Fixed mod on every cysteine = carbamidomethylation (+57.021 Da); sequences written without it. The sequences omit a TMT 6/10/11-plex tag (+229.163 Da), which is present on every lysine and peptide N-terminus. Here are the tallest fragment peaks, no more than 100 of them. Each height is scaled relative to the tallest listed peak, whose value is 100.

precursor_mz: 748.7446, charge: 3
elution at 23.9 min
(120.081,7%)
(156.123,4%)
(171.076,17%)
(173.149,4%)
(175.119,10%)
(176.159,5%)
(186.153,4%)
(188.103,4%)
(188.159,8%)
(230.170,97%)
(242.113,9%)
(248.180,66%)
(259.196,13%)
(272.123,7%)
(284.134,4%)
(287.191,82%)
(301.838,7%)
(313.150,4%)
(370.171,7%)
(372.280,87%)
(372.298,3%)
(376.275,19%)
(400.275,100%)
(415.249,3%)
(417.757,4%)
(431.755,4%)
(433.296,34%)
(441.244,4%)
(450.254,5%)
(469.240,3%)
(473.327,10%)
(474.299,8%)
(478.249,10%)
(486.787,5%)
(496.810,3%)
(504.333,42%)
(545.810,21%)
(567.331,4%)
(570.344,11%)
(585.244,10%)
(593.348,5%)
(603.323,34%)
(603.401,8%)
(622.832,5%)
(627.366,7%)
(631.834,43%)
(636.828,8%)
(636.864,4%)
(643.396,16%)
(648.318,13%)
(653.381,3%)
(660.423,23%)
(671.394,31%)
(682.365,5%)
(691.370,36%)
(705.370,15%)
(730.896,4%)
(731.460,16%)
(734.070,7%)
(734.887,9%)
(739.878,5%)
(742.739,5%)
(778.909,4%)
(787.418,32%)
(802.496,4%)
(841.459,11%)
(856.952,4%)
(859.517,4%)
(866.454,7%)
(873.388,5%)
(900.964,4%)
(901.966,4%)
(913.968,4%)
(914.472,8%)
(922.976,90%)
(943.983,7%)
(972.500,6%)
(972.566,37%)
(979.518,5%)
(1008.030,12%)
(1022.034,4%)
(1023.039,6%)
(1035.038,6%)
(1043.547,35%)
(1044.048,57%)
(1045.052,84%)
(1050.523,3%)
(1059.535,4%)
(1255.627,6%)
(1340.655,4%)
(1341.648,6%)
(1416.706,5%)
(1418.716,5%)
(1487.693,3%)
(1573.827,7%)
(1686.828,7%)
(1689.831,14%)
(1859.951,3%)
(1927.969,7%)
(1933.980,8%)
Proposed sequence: GLP[Oxidation]GTP[Oxidation]GMSGRP[Oxidation]GAAGVAGK (high)
Modified residues: oxidation on P3, oxidation on P6 and oxidation on P12
Calculated mass: 2243.2098 Da
Protein match: Type I collagen (A0A3G1ZIU1)
Position in protein: 424-443
Observed mass: 2243.212 Da
Residues the ladder does not order: G10-R11
What each peak is: y1 at 376.275, y2 at 433.296, y3 at 504.333, y4 at 603.401, y5 at 660.423, y6 at 731.460, y7 at 802.496, y8 at 859.517, y9 at 972.566, y9^2 at 486.787, y11^2 at 593.348, y12^2 at 636.864, y14^2 at 730.896, y15 at 1573.827, y15^2 at 787.418, y17^2 at 866.454, y18^2 at 922.976, y19^2 at 979.518, b1 at 287.191, b2 at 400.275, b4 at 570.344, b5 at 671.394, b7 at 841.459, b8 at 972.500, b9 at 1059.535, b11^2 at 636.828, y5-NH3 at 643.396, y15-NH3^2 at 778.909, y18-H2O^2 at 913.968, b5-H2O at 653.381, b11-NH3 at 1255.627, a1 at 259.196, a2 at 372.280, p-H2O^3 at 742.739, internal P[Oxidation]G at 171.076, internal P[Oxidation]GA at 242.113, internal P[Oxidation]GT at 272.123, internal P[Oxidation]GAA at 313.150, internal P[Oxidation]GAAG at 370.171, internal P[Oxidation]GAAGV at 469.240, cleaved tag at 230.170, y18-H2O^2 isotope at 914.472

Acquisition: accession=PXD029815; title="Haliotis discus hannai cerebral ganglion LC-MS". Sample species: Haliotis discus hannai. Conditions of this sample: run type: fraction series; material: cerebral ganglion; time of day: 00:00 (group D) and 12:00 (group L) mixed in TMT set. The digestion used trypsin. Mass spectrometer: LTQ FT. Fragmentation method: HCD.